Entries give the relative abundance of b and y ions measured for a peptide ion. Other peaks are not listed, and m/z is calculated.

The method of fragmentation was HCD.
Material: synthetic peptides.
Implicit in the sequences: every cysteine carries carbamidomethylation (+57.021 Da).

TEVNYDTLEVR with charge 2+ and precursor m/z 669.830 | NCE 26
175.119	5	y1
231.098	100	b2
274.187	11	y2
330.166	20	b3
403.230	10	y3
444.209	9	b4
448.230	2	y7^2
505.251	3	y8^2
516.314	7	y4
554.785	11	y9^2
607.272	6	b5
617.362	19	y5
619.307	1	y10^2
722.299	2	b6
732.389	45	y6
823.347	1	b7
895.452	44	y7
936.431	1	b8
1009.495	77	y8
1108.563	57	y9
1237.606	1	y10

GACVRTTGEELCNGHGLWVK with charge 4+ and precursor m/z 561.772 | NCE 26
129.066	13	b2
147.113	10	y1
246.181	2	y2
289.096	10	b3
395.206	2	y10^3
432.261	2	y3
500.242	9	y13^3
535.764	10	y9^2
592.306	10	y10^2
602.366	2	y5
619.641	14	y16^3
652.663	45	y17^3
656.827	11	y11^2
706.007	100	y18^3
721.348	5	y12^2
749.859	13	y13^2
800.383	2	y14^2
803.383	3	b8
850.907	2	y15^2
910.489	2	y8

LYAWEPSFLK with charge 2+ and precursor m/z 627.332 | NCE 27
147.113	2	y1
260.197	2	y2
277.155	58	b2
348.192	20	b3
407.265	2	y3
453.740	3	y7^2
489.258	3	y8^2
494.297	1	y4
534.271	3	b4
570.790	3	y9^2
591.350	44	y5
663.314	3	b5
720.393	25	y6
760.366	1	b6
906.472	45	y7
977.509	100	y8
994.467	1	b8
1140.572	11	y9

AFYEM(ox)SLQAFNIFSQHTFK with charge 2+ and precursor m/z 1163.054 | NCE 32
219.113	33	b2
294.181	13	y2
382.176	28	b3
395.229	17	y3
511.219	26	b4
532.288	46	y4
747.378	75	y6
858.370	9	b7
894.447	84	y7
1007.531	26	y8
1121.574	56	y9
1268.642	86	y10
1339.679	100	y11
1467.738	66	y12
1667.854	43	y14

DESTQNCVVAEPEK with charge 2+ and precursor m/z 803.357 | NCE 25
147.113	5	y1
245.077	23	b2
332.109	11	b3
373.208	100	y3
502.251	21	y4
573.288	52	y5
587.282	9	y10^2
637.806	16	y11^2
672.356	32	y6
675.258	6	b6
681.322	11	y12^2
771.425	18	y7
835.289	9	b7
931.455	26	y8
934.357	8	b8
1033.426	7	b9
1045.498	50	y9
1104.463	8	b10
1173.557	32	y10
1233.505	10	b11
1274.604	10	y11
1361.637	13	y12

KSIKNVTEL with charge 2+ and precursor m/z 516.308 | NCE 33
132.102	100	y1
216.134	16	b2
261.145	27	y2
329.218	40	b3
362.192	28	y3
386.240	33	b7^2
450.761	62	b8^2
457.313	37	b4
571.356	19	b5
575.304	6	y5
670.425	61	b6
703.398	46	y6
771.472	91	b7
816.483	26	y7
900.515	74	b8
903.515	83	y8

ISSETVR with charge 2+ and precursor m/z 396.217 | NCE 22
175.119	6	y1
201.123	32	b2
274.187	2	y2
296.158	2	y5^2
375.235	6	y3
504.278	6	y4
591.310	82	y5
678.342	100	y6

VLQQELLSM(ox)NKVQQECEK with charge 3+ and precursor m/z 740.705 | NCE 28
147.113	9	y1
213.160	71	b2
276.155	5	y2
341.218	36	b3
436.186	16	y3
469.277	7	b4
565.229	9	y4
581.780	8	y9^2
598.320	14	b5
655.297	18	y10^2
693.287	13	y5
698.813	99	y11^2
755.355	85	y12^2
811.897	58	y13^2
821.346	24	y6
876.419	73	y14^2
920.414	22	y7
940.448	100	y15^2
972.979	21	b16^2
1004.477	83	y16^2
1396.620	13	y11

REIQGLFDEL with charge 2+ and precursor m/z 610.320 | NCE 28
132.102	17	y1
261.145	9	y2
286.151	3	b2
292.661	4	b5^2
349.203	6	b6^2
376.171	8	y3
399.235	12	b3
422.737	2	b7^2
480.251	4	b8^2
523.240	7	y4
527.294	32	b4
544.772	1	b9^2
584.315	26	b5
636.324	1	y5
693.345	1	y6
697.399	100	b6
821.404	2	y7
844.468	56	b7
959.495	67	b8
1088.537	39	b9

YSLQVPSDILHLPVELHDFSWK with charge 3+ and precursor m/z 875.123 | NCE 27
251.103	27	b2
364.187	14	b3
420.224	2	y3
492.245	17	b4
567.293	5	y4
591.314	14	b5
682.320	3	y5
968.502	3	y16^2
1017.028	100	y17^2
1066.562	25	y18^2
1187.134	5	y20^2
1257.626	21	y10
1507.769	3	y12

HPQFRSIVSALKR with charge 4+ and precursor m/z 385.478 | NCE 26
175.119	18	y1
208.653	4	y3^2
235.119	4	b2
244.171	3	y4^2
287.687	5	y5^2
303.214	17	y2
333.677	1	b5^2
337.221	4	y6^2
377.193	4	b6^2
416.298	19	y3
433.735	21	b7^2
435.598	2	y11^3
437.279	1	y8^2
467.949	100	y12^3
483.269	11	b8^2
487.335	10	y4
515.330	2	y9^2
526.785	9	b9^2
562.304	9	b10^2
574.367	22	y5
588.864	12	y10^2
652.893	16	y11^2
673.436	6	y6